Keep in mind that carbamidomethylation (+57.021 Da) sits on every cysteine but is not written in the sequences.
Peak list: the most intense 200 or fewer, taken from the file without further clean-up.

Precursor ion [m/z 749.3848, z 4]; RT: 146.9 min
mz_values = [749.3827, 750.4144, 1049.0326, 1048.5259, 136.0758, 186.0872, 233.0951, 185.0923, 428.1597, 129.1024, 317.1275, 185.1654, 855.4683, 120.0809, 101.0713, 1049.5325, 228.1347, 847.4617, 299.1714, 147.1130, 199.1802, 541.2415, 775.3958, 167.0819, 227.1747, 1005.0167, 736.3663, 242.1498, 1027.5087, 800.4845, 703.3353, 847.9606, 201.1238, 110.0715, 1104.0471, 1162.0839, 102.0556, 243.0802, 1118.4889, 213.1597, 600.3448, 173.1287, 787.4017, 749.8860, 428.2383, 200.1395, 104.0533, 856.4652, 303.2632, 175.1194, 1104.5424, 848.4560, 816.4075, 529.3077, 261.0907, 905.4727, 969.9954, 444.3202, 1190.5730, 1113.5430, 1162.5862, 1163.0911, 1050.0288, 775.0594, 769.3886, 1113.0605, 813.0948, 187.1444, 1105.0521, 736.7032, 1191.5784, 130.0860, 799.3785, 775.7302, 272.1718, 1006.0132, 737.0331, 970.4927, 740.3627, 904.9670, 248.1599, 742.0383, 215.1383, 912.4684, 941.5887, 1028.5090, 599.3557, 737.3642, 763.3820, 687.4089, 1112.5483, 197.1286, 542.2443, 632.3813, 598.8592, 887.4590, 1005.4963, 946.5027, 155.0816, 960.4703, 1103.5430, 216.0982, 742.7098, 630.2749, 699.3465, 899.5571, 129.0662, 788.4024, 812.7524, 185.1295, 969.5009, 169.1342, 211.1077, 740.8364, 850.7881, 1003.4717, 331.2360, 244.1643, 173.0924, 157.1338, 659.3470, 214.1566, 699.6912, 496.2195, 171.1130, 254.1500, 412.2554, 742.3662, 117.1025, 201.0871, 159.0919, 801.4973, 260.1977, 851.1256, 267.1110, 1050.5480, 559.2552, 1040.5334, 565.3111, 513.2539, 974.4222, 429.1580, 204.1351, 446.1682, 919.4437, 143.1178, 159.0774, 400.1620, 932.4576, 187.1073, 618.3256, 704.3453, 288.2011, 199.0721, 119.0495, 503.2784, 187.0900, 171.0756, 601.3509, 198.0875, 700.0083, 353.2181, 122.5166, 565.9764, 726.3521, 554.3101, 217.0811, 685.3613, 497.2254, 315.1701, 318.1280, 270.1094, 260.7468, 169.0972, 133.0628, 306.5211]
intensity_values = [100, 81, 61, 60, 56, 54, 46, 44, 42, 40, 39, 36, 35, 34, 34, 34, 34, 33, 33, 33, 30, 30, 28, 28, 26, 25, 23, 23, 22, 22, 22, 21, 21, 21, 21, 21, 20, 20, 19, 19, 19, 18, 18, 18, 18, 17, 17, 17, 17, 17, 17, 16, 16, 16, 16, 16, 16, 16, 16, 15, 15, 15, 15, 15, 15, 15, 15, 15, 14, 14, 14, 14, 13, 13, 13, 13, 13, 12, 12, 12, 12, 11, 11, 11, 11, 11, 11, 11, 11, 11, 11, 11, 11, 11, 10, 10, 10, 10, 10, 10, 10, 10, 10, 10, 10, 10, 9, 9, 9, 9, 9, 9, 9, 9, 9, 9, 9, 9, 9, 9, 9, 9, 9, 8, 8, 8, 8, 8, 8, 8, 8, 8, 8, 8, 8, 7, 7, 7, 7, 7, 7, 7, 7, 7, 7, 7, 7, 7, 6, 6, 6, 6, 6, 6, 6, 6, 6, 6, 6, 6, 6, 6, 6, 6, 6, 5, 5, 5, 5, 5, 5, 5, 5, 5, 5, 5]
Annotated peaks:
  147.11 y1 +K
  260.20 y2 +L
  331.24 y3 +A
  444.32 y4 +I
  687.41 y6 +QD
  800.48 y7 +I
  899.56 y8 +V
  847.46 y15++
  565.31 y15+++
  904.97 y16++ +D
  969.50 y17++ +E
  1005.02 y18++ +A
  1048.53 y19++ +S
  699.35 y19+++
  1112.55 y20++ +Q
  742.04 y20+++
  1162.08 y21++ +V
  775.06 y21+++
  812.75 y22+++ +I
  261.09 b2 +EM
  446.17 b4 +GQ
  559.26 b5 +L
  129.10 y1-H2O
  130.09 y1-NH3
  618.33 y11-NH3++
  960.47 y17-H2O++
  1103.54 y20-H2O++
  1104.05 y20-NH3++
  243.08 b2-H2O
  428.16 b4-H2O
  541.24 b5-H2O
  102.06 a1
  233.10 a2
  749.38 prec++++
  299.17 int. GQL
  317.13 int. MGQ
  412.26 int. GQLI
  101.07 immonium Q
  104.05 immonium M
  110.07 immonium H
  318.13 int. MGQ isotope
  542.24 b5-H2O isotope
  742.37 y20+++ isotope
  775.40 y21+++ isotope
  775.73 y21+++ 2nd isotope
  847.96 y15++ isotope
  848.46 y15++ 2nd isotope
  905.47 y16++ isotope
  970.00 y17++ isotope
  1049.03 y19++ isotope
  1049.53 y19++ 2nd isotope
  1050.03 y19++ 3rd isotope
  1104.54 y20-NH3++ isotope
  1105.05 y20-NH3++ 2nd isotope
  1162.59 y21++ isotope
  1163.09 y21++ 2nd isotope
Top hit: EMGQLIVQSAEDPEKSESHVIQDIALK
Assignment confidence: very high
Modified residues: none
Elemental formula: C128H212N34O46S
Theoretical neutral mass: 2993.5016 Da
Error: +2.8 ppm
Explained intensity: 42%
Cleavages seen: 17 of 26
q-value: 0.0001
Protein: DENN domain-containing protein 10 (DENND10, Q8TCE6)
Taxon: Homo sapiens
Measured neutral mass: 2993.510 Da
Order not shown by the fragments: E1-M2, G3-Q4, P13-H19, Q22-D23
Probable second peptide in the scan: NNQFQALLQYGDPVNAQQAK (3+, m/z 749.71): y6 659.35, y8 855.47, y9 970.49, y10 1027.51, y11 1190.57

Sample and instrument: Species sampled: Homo sapiens. Experimental condition: material: brain tissue; clinical group: idiopathic Parkinson's disease. For digestion, trypsin was used. The peptide ions were fragmented by HCD; the mass spectrometer was Q Exactive HF.